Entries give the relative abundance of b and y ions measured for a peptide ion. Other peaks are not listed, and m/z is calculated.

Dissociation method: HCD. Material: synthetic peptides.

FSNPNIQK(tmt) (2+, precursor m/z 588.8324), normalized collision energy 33
<peaks>
(828.51 500) "y5"
(731.46 190) "y4"
(617.42 470) "y3"
(504.33 990) "y2"
(471.78 140) "y6++"
(414.76 1000) "y5++"
(376.28 620) "y1"
(349.15 40) "b3"
(235.11 70) "b2"
</peaks>

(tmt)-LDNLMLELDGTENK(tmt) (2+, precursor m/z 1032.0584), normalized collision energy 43
<peaks>
(1378.71 10) "y10"
(1286.69 40) "b9"
(1247.67 30) "y9"
(1171.66 20) "b8"
(1134.58 30) "y8"
(1058.58 120) "b7"
(1005.54 50) "y7"
(929.53 130) "b6"
(892.46 70) "y6"
(816.45 350) "b5"
(777.43 310) "y5"
(720.41 40) "y4"
(685.41 470) "b4"
(619.36 100) "y3"
(572.32 730) "b3"
(490.32 320) "y2"
(458.28 1000) "b2"
(376.28 350) "y1"
(343.25 310) "b1"
</peaks>

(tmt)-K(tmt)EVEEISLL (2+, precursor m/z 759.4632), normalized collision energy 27
<peaks>
(1273.74 20) "b7"
(1186.71 50) "b6"
(1073.62 30) "b5"
(944.58 10) "b4"
(815.54 10) "b3"
(716.47 10) "b2"
(693.92 1000) "b8++"
(637.37 960) "b7++"
(593.86 640) "b6++"
(587.43 10) "b1"
(537.32 310) "b5++"
(472.79 80) "b4++"
(445.30 10) "y4"
(332.22 30) "y3"
(245.19 50) "y2"
</peaks>

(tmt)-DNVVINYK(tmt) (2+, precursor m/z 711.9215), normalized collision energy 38
<peaks>
(1078.65 161) "y7"
(1047.57 126) "b7"
(964.60 92) "y6"
(884.50 276) "b6"
(865.53 414) "y5"
(770.46 483) "b5"
(766.47 621) "y4"
(657.38 977) "b4"
(653.38 586) "y3"
(558.31 1000) "b3"
(539.34 345) "y2"
(459.24 609) "b2"
(376.28 851) "y1"
(345.20 494) "b1"
</peaks>

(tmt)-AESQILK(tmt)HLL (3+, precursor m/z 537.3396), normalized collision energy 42
<peaks>
(965.67 10) "y6"
(871.51 120) "b6"
(852.59 60) "y5"
(758.42 290) "b5"
(739.50 110) "y4"
(683.42 70) "b8++"
(645.34 790) "b4"
(614.89 1000) "b7++"
(517.28 250) "b3"
(430.25 280) "b2"
(382.24 80) "y3"
(301.21 100) "b1"
(245.19 60) "y2"
(132.10 40) "y1"
</peaks>

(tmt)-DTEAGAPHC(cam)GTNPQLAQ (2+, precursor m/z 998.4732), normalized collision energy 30
<peaks>
(1651.75 10) "y16"
(1440.64 260) "b12"
(1421.66 20) "y14"
(1350.62 20) "y13"
(1326.59 50) "b11"
(1225.55 30) "b10"
(1222.56 110) "y11"
(1168.53 60) "b9"
(1125.51 30) "y10"
(1008.49 190) "b8"
(988.45 30) "y9"
(925.44 600) "b16++"
(889.92 730) "b15++"
(871.44 30) "b7"
(833.38 1000) "b14++"
(828.42 20) "y8"
(774.38 570) "b6"
(769.35 150) "b13++"
(720.82 710) "b12++"
(703.35 130) "b5"
(670.35 40) "y6"
(663.80 100) "b11++"
(646.32 80) "b4"
(613.28 50) "b10++"
(584.77 80) "b9++"
(575.29 110) "b3"
(556.31 360) "y5"
(504.75 50) "b8++"
(446.24 30) "b2"
(345.20 120) "b1"
(331.20 20) "y3"
(218.11 10) "y2"
(147.08 30) "y1"
</peaks>

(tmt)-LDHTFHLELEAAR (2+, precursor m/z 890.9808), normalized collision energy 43
<peaks>
(1438.71 40) "y12"
(1323.68 190) "y11"
(1186.62 70) "y10"
(1085.57 100) "y9"
(980.52 80) "b6"
(938.51 120) "y8"
(843.46 250) "b5"
(801.45 120) "y7"
(696.39 200) "b4"
(688.36 110) "y6"
(611.82 100) "b8++"
(595.34 200) "b3"
(559.32 280) "y5"
(547.30 90) "b7++"
(490.76 230) "b6++"
(458.28 1000) "b2"
(446.24 80) "y4"
(343.25 270) "b1"
(317.19 290) "y3"
(246.16 50) "y2"
(175.12 510) "y1"
</peaks>

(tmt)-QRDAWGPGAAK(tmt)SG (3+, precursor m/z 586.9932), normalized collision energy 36
<peaks>
(943.49 167) "b6"
(873.50 333) "y8"
(816.48 500) "y7"
(719.42 667) "y6"
(662.40 333) "y5"
(629.36 333) "b3"
(620.33 167) "b10++"
(591.37 667) "y4"
(584.81 333) "b9++"
(549.29 333) "b8++"
(520.78 167) "b7++"
(520.33 500) "y3"
(472.25 500) "b6++"
(443.74 167) "b5++"
(437.25 167) "y8++"
(408.74 667) "y7++"
(315.18 1000) "b3++"
</peaks>

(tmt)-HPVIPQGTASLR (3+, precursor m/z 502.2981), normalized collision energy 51
<peaks>
(829.45 90) "y8"
(732.40 80) "y7"
(604.34 120) "y6"
(563.35 120) "b3"
(547.32 30) "y5"
(464.28 100) "b2"
(446.27 40) "y4"
(375.24 30) "y3"
(367.23 1000) "b1"
(288.20 20) "y2"
(232.64 20) "b2++"
(184.12 40) "b1++"
(175.12 140) "y1"
</peaks>

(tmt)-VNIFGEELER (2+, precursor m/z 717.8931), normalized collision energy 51
<peaks>
(1106.55 20) "y9"
(1018.54 10) "b7"
(992.50 10) "y8"
(889.50 100) "b6"
(879.42 40) "y7"
(760.46 190) "b5"
(732.35 40) "y6"
(703.43 150) "b4"
(675.33 10) "y5"
(556.37 430) "b3"
(546.29 90) "y4"
(443.28 1000) "b2"
(417.25 150) "y3"
(329.24 520) "b1"
(304.16 90) "y2"
(175.12 940) "y1"
</peaks>

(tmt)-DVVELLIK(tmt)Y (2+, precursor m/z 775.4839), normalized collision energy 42
<peaks>
(1205.77 50) "y8"
(1106.70 70) "y7"
(1011.63 140) "b7"
(1007.63 120) "y6"
(898.54 570) "b6"
(878.59 110) "y5"
(785.46 850) "b5"
(765.51 190) "y4"
(684.95 70) "b8++"
(672.38 1000) "b4"
(652.42 240) "y3"
(543.33 350) "b3"
(539.34 370) "y2"
(444.27 460) "b2"
(345.20 620) "b1"
</peaks>

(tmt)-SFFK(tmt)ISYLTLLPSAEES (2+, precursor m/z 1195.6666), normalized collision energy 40
<peaks>
(1545.91 30) "b9"
(1444.86 60) "b8"
(1331.78 60) "b7"
(1168.71 100) "b6"
(1081.68 110) "b5"
(968.60 270) "b4"
(886.54 10) "b11++"
(830.00 100) "b10++"
(773.46 850) "b9++"
(732.34 20) "y7"
(722.93 1000) "b8++"
(619.26 110) "y6"
(611.34 110) "b3"
(464.27 110) "b2"
(364.14 20) "y3"
(317.20 130) "b1"
(235.09 40) "y2"
(106.05 30) "y1"
</peaks>

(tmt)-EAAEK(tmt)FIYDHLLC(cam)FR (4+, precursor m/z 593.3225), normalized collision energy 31
<peaks>
(1123.54 60) "y8"
(960.47 70) "y7"
(845.45 80) "y6"
(831.95 120) "b10++"
(763.42 1000) "b9++"
(732.72 20) "b14+++"
(708.39 380) "y5"
(705.91 110) "b8++"
(683.70 20) "b13+++"
(630.36 60) "b12+++"
(624.37 270) "b7++"
(595.30 590) "y4"
(592.66 160) "b11+++"
(580.99 20) "y11+++"
(567.83 310) "b6++"
(562.27 30) "y8++"
(554.97 380) "b10+++"
(501.29 20) "b3"
(494.30 220) "b5++"
(482.22 140) "y3"
(480.74 40) "y7++"
(430.25 10) "b2"
(423.23 210) "y6++"
(359.21 10) "b1"
(354.70 20) "y5++"
(322.19 20) "y2"
(175.12 40) "y1"
</peaks>